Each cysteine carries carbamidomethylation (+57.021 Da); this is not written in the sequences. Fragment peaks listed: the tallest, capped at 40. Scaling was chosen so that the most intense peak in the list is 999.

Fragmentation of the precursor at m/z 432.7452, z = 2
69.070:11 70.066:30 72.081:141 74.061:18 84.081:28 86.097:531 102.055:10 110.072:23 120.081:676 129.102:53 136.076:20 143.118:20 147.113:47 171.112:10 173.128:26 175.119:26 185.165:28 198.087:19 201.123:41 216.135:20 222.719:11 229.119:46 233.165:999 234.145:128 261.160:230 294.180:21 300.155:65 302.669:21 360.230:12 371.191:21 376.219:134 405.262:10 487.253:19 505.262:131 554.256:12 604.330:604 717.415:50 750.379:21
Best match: FIVEAASK
Assignment confidence: 99%
Precursor mass error: +0.7 ppm
Order not shown by the fragments: none
Assignments: 72.081 -> Imm-V, 84.081 -> Imm-K-17, 86.097 -> Imm-L/I, 102.055 -> Imm-E, 120.081 -> Imm-F, 129.102 -> y1-18, 147.113 -> y1, 201.123 -> VE-28 internal, 216.135 -> y2-18, 229.119 -> VE internal, 233.165 -> a2, 234.145 -> y2, 261.160 -> b2, 300.155 -> VEA internal, 302.669 -> y6(2+), 360.230 -> b3, 371.191 -> VEAA internal, 376.219 -> y4, 487.253 -> y5-18, 505.262 -> y5, 604.330 -> y6, 717.415 -> y7

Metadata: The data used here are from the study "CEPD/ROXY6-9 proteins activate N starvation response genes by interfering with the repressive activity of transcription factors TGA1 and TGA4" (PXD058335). The sample analysed here came from Arabidopsis thaliana. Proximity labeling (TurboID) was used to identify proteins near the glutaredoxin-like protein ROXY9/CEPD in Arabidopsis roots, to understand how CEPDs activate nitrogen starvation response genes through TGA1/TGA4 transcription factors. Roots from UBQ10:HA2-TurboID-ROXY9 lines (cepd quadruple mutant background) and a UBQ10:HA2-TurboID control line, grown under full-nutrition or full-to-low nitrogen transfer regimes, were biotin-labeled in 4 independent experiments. The sample: strain: Col-0; material: root; treatment: biotin 150 µM, 1 h; extract: streptavidin pull-down of biotinylated proteins. Protease for the digest: trypsin. The data come from Q Exactive HF. Multiply charged fragments may be listed at their singly charged m/z, since the data were charge-deconvoluted.